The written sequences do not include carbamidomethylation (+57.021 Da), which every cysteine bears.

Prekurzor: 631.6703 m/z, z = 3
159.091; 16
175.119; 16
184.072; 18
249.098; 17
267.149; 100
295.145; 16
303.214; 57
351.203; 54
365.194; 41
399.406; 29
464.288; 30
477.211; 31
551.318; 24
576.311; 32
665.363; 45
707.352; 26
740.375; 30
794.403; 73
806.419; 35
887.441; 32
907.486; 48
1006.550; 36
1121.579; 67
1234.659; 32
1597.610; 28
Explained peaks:
ion	m/z
a2	267.149
b2	295.145
y3	351.203
internal VQH	365.194
y4	464.288
y5	551.318
y6	665.363
y7	794.403
b7	887.441
y8	907.486
y9	1006.550
y10	1121.579
y11	1234.659
Rank 1: FFVQHIDVLENSLGFK
Match confidence: secure
Other contenders: nothing close
Modifications: none; Elemental formula: C90H133N21O24; Intensity explained: 64%; Bond coverage: 10 of 15; Species: Rattus norvegicus

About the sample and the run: The biological source of the sample is Rattus norvegicus. Recorded for this sample: method: nanoLC-MS/MS, data-dependent acquisition, label-free. The proteins had been digested by trypsin.